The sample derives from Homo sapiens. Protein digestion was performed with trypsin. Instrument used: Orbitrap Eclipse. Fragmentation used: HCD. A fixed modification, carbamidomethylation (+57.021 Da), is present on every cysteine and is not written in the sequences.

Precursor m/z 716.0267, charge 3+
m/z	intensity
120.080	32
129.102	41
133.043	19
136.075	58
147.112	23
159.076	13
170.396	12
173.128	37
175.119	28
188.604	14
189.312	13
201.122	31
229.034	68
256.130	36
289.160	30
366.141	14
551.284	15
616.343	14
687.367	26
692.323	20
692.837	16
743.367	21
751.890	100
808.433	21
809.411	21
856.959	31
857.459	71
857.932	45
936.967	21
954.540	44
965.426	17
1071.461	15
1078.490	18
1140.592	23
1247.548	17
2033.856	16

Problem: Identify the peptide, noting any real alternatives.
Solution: SSVCPLPAGHGEPGIAVLDNR
Posterior probability: 99%

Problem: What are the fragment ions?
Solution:
| m/z | ion |
|---|---|
| 175.119 | y1 |
| 289.160 | y2 |
| 616.343 | y5 |
| 687.367 | y6 |
| 954.540 | y9 |
| 1140.592 | y11 |
| 751.890 | y15(2+) |
| 808.433 | y16(2+) |
| 856.959 | y17(2+) |
| 936.967 | y18(2+) |
| 743.367 | y15-NH3(2+) |
| 256.130 | b3-H2O |
| 133.043 | immonium C(cam) |

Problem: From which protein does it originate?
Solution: Kelch-like protein 22 (KLHL22, Q53GT1), residues 525 to 545.

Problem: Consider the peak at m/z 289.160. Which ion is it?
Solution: The peak at m/z 289.160 comes from y2, that is, the last 2 residues (NR), charge 1+.

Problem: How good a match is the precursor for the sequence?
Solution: Calculated m/z 716.0285 implies an error of -2.5 ppm.